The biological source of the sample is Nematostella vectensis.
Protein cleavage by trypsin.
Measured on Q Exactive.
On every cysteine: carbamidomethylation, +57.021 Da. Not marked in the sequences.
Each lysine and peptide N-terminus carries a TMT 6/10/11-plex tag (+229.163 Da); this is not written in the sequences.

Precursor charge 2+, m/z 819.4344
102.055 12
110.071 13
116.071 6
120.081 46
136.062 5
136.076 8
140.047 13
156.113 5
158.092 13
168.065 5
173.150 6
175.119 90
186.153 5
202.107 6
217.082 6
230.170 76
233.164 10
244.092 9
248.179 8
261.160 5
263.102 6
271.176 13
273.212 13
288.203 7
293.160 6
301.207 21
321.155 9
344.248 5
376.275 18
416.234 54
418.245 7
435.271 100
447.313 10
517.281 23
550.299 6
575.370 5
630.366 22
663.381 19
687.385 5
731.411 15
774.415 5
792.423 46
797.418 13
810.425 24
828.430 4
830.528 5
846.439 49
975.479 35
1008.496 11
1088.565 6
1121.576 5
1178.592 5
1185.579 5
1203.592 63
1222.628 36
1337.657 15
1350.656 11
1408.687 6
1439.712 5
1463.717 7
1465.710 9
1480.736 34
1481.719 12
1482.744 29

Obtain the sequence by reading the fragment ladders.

The precursor, m/z 819.4344 with charge state 2+, has neutral mass 1636.854 Da.

The y series is read from the C-terminus and starts from water plus a proton (19.018):
y1 175.119: +156.101 = R
y2 288.203: +113.084 = L/I
y3 435.271: +147.068 = F
y4 550.299: +115.028 = a mass that would fit D
y5 663.381: +113.082 = L/I
y6 792.423: +129.042 = E
y8 1008.496: +216.073 = a gap that may be D + T, or E + S (this step gives no order)
y9 1121.576: +113.080 = L/I
y10 1222.628: +101.052 = T
y11 1337.657: +115.029 = D
Last y -> MH+ (whole peptide): 300.20 = A with the terminal +229.16

Reading the b ions from the N-terminus, with a proton (1.007) as the start:
b1 301.207: +300.200 = A with the terminal +229.16
b2 416.234: +115.027 = D
b3 517.281: +101.047 = T
b4 630.366: +113.085 = L/I
b5 731.411: +101.045 = T
b6 846.439: +115.028 = D
b7 975.479: +129.040 = E
b8 1088.565: +113.086 = L/I
b9 1203.592: +115.027 = a mass that would fit D
b10 1350.656: +147.064 = F
Gap from the last b ion to MH+ - H2O: 269.19 = a gap that may be L/I + R (this step gives no order)

Sequence with mass gaps: ADTLTDEL<gap 115.027>FLR. Mass does not tell L from I, so L stands for either.

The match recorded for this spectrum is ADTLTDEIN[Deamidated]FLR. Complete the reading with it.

N[Deamidated] accounts for the 115.027 gap (calc. 115.027).
The peptide's calculated mass is 1636.851 Da.

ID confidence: very strong, 99%
Peak assignments: {"y1": 175.119, "y2": 288.203, "y3": 435.271, "y4": 550.299, "y5": 663.381, "y6": 792.423, "y8": 1008.496, "y9": 1121.576, "y10": 1222.628, "y11": 1337.657, "b1": 301.207, "b2": 416.234, "b3": 517.281, "b4": 630.366, "b5": 731.411, "b6": 846.439, "b7": 975.479, "b8": 1088.565, "b9": 1203.592, "b10": 1350.656, "y1-NH3": 158.092, "y2-NH3": 271.176, "y3-NH3": 418.245, "y6-H2O": 774.415, "b6-H2O": 828.430, "b9-H2O": 1185.579, "a1": 273.212, "precursor-H2O^2": 810.425, "internal-DT": 217.082, "internal-FL-CO": 233.164, "internal-FL": 261.160, "internal-N[Deamidated]F": 263.102, "E immonium": 102.055, "F immonium": 120.081, "cleaved tag": 230.170}